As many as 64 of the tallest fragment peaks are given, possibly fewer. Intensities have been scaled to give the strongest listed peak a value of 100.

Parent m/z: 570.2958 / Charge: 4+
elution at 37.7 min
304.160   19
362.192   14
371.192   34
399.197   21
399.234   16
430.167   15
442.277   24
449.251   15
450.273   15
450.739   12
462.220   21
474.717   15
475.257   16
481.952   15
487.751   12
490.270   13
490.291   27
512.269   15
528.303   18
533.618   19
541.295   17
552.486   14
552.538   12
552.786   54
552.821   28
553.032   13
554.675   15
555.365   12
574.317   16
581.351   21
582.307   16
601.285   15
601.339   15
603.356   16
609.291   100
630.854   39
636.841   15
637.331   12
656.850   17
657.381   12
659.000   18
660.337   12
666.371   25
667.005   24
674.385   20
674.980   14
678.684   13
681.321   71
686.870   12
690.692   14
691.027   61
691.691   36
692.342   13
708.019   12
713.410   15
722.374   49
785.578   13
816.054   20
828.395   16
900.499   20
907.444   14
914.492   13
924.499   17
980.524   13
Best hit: AHAEGSTVVRPLLHEFTEER (confidence 90%)
Modifications: none; Formula: C99H156N30O32; Monoisotopic mass: 2277.1502 Da; Precursor mass error: +1.7 ppm; Bonds covered: 8 of 19; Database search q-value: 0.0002; Observed mass: 2277.154 Da
Peak annotations:
304.160   19 "y2"
362.192   14 "?"
371.192   34 "?"
399.197   21 "?"
399.234   16 "?"
430.167   15 "?"
442.277   24 "?"
449.251   15 "?"
450.273   15 "?"
450.739   12 "?"
462.220   21 "?"
474.717   15 "?"
475.257   16 "?"
481.952   15 "?"
487.751   12 "?"
490.270   13 "b14(3+)"
490.291   27 "?"
512.269   15 "?"
528.303   18 "?"
533.618   19 "?"
541.295   17 "?"
552.486   14 "?"
552.538   12 "y19(4+)"
552.786   54 "?"
552.821   28 "?"
553.032   13 "?"
554.675   15 "?"
555.365   12 "?"
574.317   16 "?"
581.351   21 "?"
582.307   16 "b16(3+)"
601.285   15 "?"
601.339   15 "?"
603.356   16 "?"
609.291   100 "?"
630.854   39 "?"
636.841   15 "?"
637.331   12 "?"
656.850   17 "?"
657.381   12 "b13-H2O(2+)"
659.000   18 "b18(3+)"
660.337   12 "?"
666.371   25 "b13(2+)"
667.005   24 "y17(3+)"
674.385   20 "?"
674.980   14 "?"
678.684   13 "?"
681.321   71 "y5"
686.870   12 "?"
690.692   14 "y18(3+)"
691.027   61 "?"
691.691   36 "?"
692.342   13 "?"
708.019   12 "?"
713.410   15 "?"
722.374   49 "?"
785.578   13 "?"
816.054   20 "?"
828.395   16 "?"
900.499   20 "?"
907.444   14 "?"
914.492   13 "b17-H2O(2+)"
924.499   17 "?"
980.524   13 "?"

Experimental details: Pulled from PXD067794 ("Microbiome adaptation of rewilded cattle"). Biological source: Bos taurus. The study examines the gut microbiome of a herd of rewilded cattle foraging on forest plants, grasses and seaweeds, using metagenomics, metaproteomics and plant DNA sequencing. Faecal samples from one collection period were analysed by metaproteomics to see which forages are digested and how microbial functions look. The protease used was trypsin. The instrument in this experiment was timsTOF Pro.